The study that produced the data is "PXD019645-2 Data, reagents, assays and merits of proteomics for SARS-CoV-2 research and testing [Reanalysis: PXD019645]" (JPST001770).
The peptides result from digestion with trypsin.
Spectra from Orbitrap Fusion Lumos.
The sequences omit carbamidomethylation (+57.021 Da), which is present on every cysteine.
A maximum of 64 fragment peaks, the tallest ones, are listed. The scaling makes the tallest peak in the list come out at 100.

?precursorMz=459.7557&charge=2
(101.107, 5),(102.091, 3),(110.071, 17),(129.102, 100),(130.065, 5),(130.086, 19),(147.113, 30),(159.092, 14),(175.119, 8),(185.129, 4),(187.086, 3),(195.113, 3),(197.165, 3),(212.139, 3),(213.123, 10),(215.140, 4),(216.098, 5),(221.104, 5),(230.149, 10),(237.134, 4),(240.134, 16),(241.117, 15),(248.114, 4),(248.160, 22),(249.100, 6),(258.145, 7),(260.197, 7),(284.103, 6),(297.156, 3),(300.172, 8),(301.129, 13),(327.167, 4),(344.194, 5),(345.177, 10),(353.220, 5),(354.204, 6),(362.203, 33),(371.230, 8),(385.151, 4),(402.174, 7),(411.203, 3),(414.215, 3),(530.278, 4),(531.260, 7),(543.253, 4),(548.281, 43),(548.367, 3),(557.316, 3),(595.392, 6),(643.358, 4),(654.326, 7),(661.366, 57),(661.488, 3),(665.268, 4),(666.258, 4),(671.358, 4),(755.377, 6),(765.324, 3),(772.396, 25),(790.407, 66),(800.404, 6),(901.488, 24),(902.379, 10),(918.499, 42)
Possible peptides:
1) KEIWNTK - 99%
Modifications: none; Calculated monoisotopic mass: 917.4971 Da; Error: -0.2 ppm; Explained intensity: 78%
Fragment annotation: 147.113: y1, 248.160: y2, 362.203: y3, 548.281: y4, 661.366: y5, 790.407: y6, 258.145: b2, 371.230: b3, 671.358: b5, 772.396: b6, 129.102: y1-H2O, 130.086: y1-NH3, 344.194: y3-H2O, 345.177: y3-NH3, 530.278: y4-H2O, 531.260: y4-NH3, 643.358: y5-H2O, 240.134: b2-H2O, 241.117: b2-NH3, 353.220: b3-H2O, 354.204: b3-NH3, 654.326: b5-NH3, 755.377: b6-NH3, 101.107: a1, 230.149: a2, 918.499: parent, 216.098: internal NT, 300.172: internal IW, 301.129: internal WN, 402.174: internal WNT, 414.215: internal IWN, 543.253: internal EIWN, 159.092: imm. W